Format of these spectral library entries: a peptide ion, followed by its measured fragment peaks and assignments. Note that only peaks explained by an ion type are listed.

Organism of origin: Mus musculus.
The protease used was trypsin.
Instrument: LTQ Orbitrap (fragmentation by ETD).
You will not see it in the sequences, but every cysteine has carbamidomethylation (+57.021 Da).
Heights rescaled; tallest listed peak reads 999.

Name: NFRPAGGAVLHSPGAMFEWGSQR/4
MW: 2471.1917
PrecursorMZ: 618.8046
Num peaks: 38
159.100 482 z_1
279.145 56 c_2
287.159 106 z_2
374.191 89 z_3
431.212 168 z_4
532.299 93 c_4
603.335 51 c_5
660.355 157 c_6
689.870 94 c_14^2
717.378 241 c_7
725.389 73 c_15^2
737.325 167 z_13^2
746.333 59 z_6
781.383 92 z_22^3
788.415 83 c_8
790.908 65 c_16^2
791.410 92 c_16^2 iso1
843.403 84 z_15^2
843.903 95 z_15^2 iso1
864.442 92 c_17^2
878.921 136 z_16^2
879.421 249 z_16^2 iso1
893.401 60 z_7
907.431 129 z_17^2
907.932 193 z_17^2 iso1
928.966 193 c_18^2
971.460 81 z_19^2
1000.567 186 c_10
1022.003 161 c_19^2
1050.512 92 c_20^2
1094.032 116 c_21^2
1095.479 64 z_9
1098.036 101 z_21^2
1158.058 549 c_22^2
1158.559 999 c_22^2 iso1
1474.647 52 z_13+1
1757.839 63 z_16+1
1758.842 77 z_16+1 iso1
Conf.: 0.99

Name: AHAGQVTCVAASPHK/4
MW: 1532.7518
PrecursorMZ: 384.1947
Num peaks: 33
131.094 648 z_1
147.113 122 y_1
226.130 647 c_2
268.153 468 z_2
297.167 497 c_3
297.659 200 z_6^2
347.194 212 z_7^2
354.188 573 c_4
421.700 97 c_8^2
468.898 95 c_14^3
471.234 423 c_9^2
477.733 283 z_9^2
482.247 323 c_5
482.906 653 z_14^3
523.274 344 z_5
527.267 266 z_10^2
581.313 304 c_6
591.296 453 z_11^2
594.311 446 z_6
619.807 489 z_12^2
634.314 509 c_13^2
655.325 794 z_13^2
682.363 447 c_7
693.380 146 z_7
702.843 999 c_14^2
723.855 151 z_14^2
842.393 228 c_8
941.461 222 c_9
955.464 107 z_9+1
1181.582 105 z_11
1182.589 226 z_11+1
1239.613 126 z_12+1
1310.649 192 z_13+1
Conf.: 0.99